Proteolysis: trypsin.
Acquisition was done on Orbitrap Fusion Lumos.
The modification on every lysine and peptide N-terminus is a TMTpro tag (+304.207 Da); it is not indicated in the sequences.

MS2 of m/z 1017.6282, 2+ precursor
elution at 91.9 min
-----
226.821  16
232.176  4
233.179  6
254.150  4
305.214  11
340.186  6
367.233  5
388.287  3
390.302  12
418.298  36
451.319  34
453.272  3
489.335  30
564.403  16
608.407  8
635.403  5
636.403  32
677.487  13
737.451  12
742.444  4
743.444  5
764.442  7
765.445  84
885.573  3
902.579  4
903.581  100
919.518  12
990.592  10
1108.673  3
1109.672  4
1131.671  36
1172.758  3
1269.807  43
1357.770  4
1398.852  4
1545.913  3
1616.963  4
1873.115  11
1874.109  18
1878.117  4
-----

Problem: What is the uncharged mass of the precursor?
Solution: 2033.242 Da; that is (m/z − 1.00728) times 2.

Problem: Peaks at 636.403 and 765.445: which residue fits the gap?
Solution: Measured gap 129.042 versus residue mass 129.043: a match to glutamate (E).

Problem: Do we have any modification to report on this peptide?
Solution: None.

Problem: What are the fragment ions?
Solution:
451.319  y1
564.403  y2
677.487  y3
903.581  y5
1172.758  y8
1269.807  y9
635.403  y9^2
1398.852  y10
1545.913  y11
1616.963  y12
418.298  b1
489.335  b2
636.403  b3
765.445  b4
919.518  b6
1131.671  b8
1357.770  b10
885.573  y5-18
390.302  a1
608.407  a3
737.451  a4
254.150  internal-PGV
340.186  internal-IPE
367.233  internal-PGVI
453.272  internal-IPEL
305.214  cleaved tag

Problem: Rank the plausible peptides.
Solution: LAFEPGVIPELLK
Conf.: confident
Not ruled out: none